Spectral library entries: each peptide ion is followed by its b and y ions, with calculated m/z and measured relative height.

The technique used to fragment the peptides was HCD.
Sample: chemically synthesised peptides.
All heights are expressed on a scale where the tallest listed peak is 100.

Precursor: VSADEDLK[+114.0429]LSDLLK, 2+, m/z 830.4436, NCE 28
147.113 [37%] y1
187.108 [26%] b2
258.145 [3%] b3
260.197 [29%] y2
373.172 [30%] b4
373.281 [23%] y3
488.308 [24%] y4
502.214 [12%] b5
522.327 [5%] y8 2+
575.340 [79%] y5
579.840 [7%] y9 2+
617.241 [26%] b6
644.361 [12%] y10 2+
688.424 [100%] y6
700.849 [4%] b12 2+
701.875 [35%] y11 2+
730.325 [18%] b7
737.393 [68%] y12 2+
780.909 [94%] y13 2+
930.562 [93%] y7
972.463 [32%] b8
1043.646 [52%] y8
1085.547 [20%] b9
1158.673 [68%] y9
1172.579 [8%] b10
1287.715 [42%] y10
1400.690 [11%] b12
1402.742 [36%] y11
1473.780 [21%] y12
1513.774 [12%] b13
1560.812 [8%] y13

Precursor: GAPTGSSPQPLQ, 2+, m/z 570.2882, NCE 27
129.066 [6%] b2
147.076 [100%] y1
226.119 [5%] b3
260.160 [16%] y2
327.166 [3%] b4
357.213 [51%] y3
471.220 [11%] b6
485.272 [2%] y4
558.252 [6%] b7
582.325 [10%] y5
655.305 [15%] b8
669.357 [16%] y6
783.363 [18%] b9
880.416 [9%] b10
993.500 [25%] b11

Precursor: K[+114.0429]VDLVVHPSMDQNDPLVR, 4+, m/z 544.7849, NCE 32
175.119 [15%] y1
242.666 [17%] y4 2+
274.187 [10%] y2
342.214 [7%] b2
387.271 [21%] y3
453.264 [3%] b7 2+
457.241 [6%] b3
484.324 [100%] y4
570.325 [9%] b4
599.351 [9%] y5
610.826 [5%] b10 2+
612.309 [2%] y16 3+
668.340 [20%] b11 2+
713.394 [7%] y6
732.369 [8%] b12 2+
768.461 [6%] b6
846.904 [2%] b14 2+
905.520 [8%] b7